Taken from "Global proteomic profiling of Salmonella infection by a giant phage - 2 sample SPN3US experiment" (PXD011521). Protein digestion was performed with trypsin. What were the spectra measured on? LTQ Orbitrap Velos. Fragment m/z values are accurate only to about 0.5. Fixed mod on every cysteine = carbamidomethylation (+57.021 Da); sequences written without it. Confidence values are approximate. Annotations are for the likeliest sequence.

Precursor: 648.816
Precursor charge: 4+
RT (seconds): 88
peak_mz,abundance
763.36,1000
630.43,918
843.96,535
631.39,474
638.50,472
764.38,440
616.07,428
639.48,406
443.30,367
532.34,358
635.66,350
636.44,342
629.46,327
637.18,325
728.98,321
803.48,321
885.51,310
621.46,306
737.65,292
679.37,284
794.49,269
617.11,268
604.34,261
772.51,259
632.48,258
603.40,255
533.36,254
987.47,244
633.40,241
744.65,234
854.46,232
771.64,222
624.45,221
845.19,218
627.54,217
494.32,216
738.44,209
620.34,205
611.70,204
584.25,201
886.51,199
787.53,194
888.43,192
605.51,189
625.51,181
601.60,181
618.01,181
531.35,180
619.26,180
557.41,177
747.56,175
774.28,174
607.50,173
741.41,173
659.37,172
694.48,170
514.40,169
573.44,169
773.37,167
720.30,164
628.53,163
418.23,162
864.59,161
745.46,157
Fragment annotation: {"y3": 418.23, "y4": 531.35, "y5": 659.37, "y7": 885.51, "y7^2": 443.30, "y11^2": 630.43, "y12^2": 694.48, "y14^2": 803.48, "b7": 741.41, "b8": 888.43, "b9": 987.47, "b11^2": 603.40, "b16^2": 854.46, "y7+i": 886.51}
Possible identities:
  TLNAEIVFVMSQGTDTPEQLNER [99%]
Matched intensity: 22%
Cleavages seen: 9 of 22
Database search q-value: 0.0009
Order not shown by the fragments: T1-V7, M10-S11, G13-T16, P17-E18, N21-R23